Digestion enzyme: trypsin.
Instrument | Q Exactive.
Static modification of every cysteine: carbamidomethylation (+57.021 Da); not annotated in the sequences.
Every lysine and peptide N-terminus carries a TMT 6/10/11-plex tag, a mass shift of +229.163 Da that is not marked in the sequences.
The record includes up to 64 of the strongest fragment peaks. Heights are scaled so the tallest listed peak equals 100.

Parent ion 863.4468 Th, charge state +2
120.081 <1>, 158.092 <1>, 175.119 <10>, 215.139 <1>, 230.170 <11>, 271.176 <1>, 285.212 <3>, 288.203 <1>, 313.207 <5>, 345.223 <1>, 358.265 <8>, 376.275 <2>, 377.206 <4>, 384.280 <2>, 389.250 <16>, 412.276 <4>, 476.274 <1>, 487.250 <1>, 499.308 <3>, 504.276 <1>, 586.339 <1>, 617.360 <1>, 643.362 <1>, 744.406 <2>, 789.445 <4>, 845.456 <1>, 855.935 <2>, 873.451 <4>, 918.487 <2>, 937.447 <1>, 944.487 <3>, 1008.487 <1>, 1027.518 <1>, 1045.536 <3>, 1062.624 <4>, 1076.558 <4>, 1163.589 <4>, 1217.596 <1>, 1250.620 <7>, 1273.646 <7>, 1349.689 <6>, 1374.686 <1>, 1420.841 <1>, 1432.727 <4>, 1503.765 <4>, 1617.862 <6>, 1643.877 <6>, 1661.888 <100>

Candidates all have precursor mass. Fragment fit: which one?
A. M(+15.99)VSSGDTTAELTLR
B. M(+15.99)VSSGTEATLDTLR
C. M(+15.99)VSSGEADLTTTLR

Option B: M(+15.99)VSSGTEATLDTLR.

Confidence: 99%
Matched peaks: 175.119 (y1) | 288.203 (y2) | 389.250 (y3) | 504.276 (y4) | 617.360 (y5) | 789.445 (y7) | 918.487 (y8) | 1076.558 (y10) | 1163.589 (y11) | 1250.620 (y12) | 1349.689 (y13) | 377.206 (b1) | 476.274 (b2) | 937.447 (b7) | 1008.487 (b8) | 158.092 (y1-17) | 271.176 (y2-17) | 487.250 (y4-17) | 412.276 (b2-64) | 499.308 (b3-64) | 586.339 (b4-64) | 643.362 (b5-64) | 744.406 (b6-64) | 873.451 (b7-64) | 944.487 (b8-64) | 1045.536 (b9-64) | 1273.646 (b11-64) | 1374.686 (b12-64) | 230.170 (tag ion)